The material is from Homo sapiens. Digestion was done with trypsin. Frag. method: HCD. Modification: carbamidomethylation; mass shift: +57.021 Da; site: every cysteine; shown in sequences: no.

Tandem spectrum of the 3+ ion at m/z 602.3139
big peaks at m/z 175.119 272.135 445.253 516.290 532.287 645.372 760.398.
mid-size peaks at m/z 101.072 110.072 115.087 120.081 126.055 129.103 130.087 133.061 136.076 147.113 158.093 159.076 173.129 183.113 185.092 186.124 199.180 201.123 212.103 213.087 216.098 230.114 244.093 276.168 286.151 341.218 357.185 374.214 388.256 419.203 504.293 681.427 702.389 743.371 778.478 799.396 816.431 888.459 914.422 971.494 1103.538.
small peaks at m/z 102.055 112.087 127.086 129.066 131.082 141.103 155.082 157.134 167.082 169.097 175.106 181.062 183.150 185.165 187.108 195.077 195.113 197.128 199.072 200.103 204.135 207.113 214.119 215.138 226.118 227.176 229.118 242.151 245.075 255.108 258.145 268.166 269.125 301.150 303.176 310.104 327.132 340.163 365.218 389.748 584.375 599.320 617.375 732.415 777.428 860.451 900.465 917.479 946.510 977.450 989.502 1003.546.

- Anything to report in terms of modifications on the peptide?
  Yes, it bears deamidation on N2.

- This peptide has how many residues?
  16 residues in total.

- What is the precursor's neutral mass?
  That works out to 1803.920 Da: (m/z − 1.00728) × 3.

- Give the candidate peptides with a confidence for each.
  RN[Deamidated]FILDQTNVSAAAQR - 99%

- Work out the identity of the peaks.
  175.119: y1, 303.176: y2, 374.214: y3, 445.253: y4, 516.290: y5, 702.389: y7, 816.431: y8, 917.479: y9, 272.135: b2, 419.203: b3, 532.287: b4, 645.372: b5, 760.398: b6, 888.459: b7, 989.502: b8, 1103.538: b9, 158.093: y1-NH3, 286.151: y2-NH3, 357.185: y3-NH3, 799.396: y8-NH3, 255.108: b2-NH3, 743.371: b6-NH3, 971.494: b8-H2O, 504.293: a4, 617.375: a5, 131.082: internal SA-CO, 159.076: internal SA, 169.097: internal VS-H2O, 186.124: internal NV-CO, 187.108: internal VS, 199.180: internal IL-CO, 200.103: internal AQ, 201.123: internal LD-CO, 212.103: internal QT-H2O, 214.119: internal NV, 216.098: internal TN, 227.176: internal IL, 229.118: internal LD, 230.114: internal QT, 244.093: internal DQ, 258.145: internal VSA, 301.150: internal NVS, 101.072: Q immonium, 112.087: R-NH3 immonium, 120.081: F immonium

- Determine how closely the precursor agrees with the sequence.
  The deviation from the calculated m/z of 602.3149 is -1.6 ppm.

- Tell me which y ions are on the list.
  y1, y2, y3, y4, y5, y7, y8 and y9.